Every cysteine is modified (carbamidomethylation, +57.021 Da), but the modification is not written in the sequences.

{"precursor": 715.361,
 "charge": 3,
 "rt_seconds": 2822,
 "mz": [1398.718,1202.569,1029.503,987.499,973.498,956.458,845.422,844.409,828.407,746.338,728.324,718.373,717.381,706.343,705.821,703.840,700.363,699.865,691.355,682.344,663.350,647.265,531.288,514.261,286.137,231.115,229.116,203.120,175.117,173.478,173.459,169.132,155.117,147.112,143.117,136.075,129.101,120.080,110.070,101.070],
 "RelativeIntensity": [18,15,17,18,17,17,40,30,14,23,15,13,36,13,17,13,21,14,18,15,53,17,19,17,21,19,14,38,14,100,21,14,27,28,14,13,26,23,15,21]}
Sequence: VMATDEVPVTQQQSVQQQK
Estimated confidence: 90%
Modified residues: none
Formula: C89H150N26O33S
Calculated monoisotopic mass: 2143.0579 Da
Explained intensity: 44%
Bonds covered: 7 of 18
Protein match: Filamin-B (H4Q32_023159, A0ABQ8M7X5)
Neutral mass: 2143.061 Da
Peak identities:
203.120,a2
717.381,y6
147.112,y1
129.101,y1-H2O
746.338,b7
101.070,Imm-Q
700.363,y6-NH3
231.115,b2
531.288,y4
1398.718,y12
691.355,y12-NH3 2+
514.261,y4-NH3
973.498,y8
647.265,b6
956.458,y8-NH3
728.324,b7-H2O
682.344,internal-PVTQQQ
828.407,y7-NH3
699.865,y12 2+

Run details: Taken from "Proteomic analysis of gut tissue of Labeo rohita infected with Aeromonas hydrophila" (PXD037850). Sample organism: Labeo rohita. The digestion used trypsin. Instrument: Orbitrap Fusion; fragmentation: HCD.